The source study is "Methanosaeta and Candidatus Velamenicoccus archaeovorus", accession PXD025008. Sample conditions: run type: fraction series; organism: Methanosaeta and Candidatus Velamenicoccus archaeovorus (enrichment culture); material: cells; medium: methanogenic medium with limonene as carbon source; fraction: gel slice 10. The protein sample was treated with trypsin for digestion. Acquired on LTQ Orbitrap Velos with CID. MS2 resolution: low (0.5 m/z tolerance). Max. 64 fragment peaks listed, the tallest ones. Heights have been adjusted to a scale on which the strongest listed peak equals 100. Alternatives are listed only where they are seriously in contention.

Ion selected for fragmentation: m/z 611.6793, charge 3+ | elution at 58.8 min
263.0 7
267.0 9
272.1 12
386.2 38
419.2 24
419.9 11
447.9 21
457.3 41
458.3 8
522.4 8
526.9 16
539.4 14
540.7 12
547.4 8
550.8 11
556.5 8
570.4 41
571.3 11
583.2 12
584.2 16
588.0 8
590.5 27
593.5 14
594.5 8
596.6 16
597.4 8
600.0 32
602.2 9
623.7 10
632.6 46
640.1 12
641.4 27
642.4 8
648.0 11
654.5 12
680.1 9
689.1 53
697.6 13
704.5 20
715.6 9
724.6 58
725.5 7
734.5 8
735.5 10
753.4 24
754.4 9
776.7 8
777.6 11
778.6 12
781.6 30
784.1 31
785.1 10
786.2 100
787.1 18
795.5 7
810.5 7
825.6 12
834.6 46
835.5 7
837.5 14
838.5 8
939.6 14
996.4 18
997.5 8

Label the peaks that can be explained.
272.1 is y2, 386.2 is y3, 457.3 is y4, 570.4 is y5, 641.4 is y6, 837.5 is y8, 447.9 is y9²⁺, 590.5 is y12²⁺, 648.0 is y13²⁺, 697.6 is y14²⁺, 539.4 is b5, 654.5 is b6, 753.4 is b7, 810.5 is b8, 939.6 is b9, 547.4 is b11²⁺, 632.6 is b13²⁺, 689.1 is b14²⁺, 724.6 is b15²⁺, 781.6 is b16²⁺, 522.4 is b5-NH3, 735.5 is b7-H2O, 588.0 is b12-H2O²⁺, 680.1 is b14-H2O²⁺, 715.6 is b15-H2O²⁺, 458.3 is y4 13C, 571.3 is y5 13C, 642.4 is y6 13C, 754.4 is b7 13C, 838.5 is y8 13C

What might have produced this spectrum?
QLVVVDVGEGPVALANPR
Assignment confidence: confident, 99%
Other candidates: none found

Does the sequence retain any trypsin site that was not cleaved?
The peptide contains none.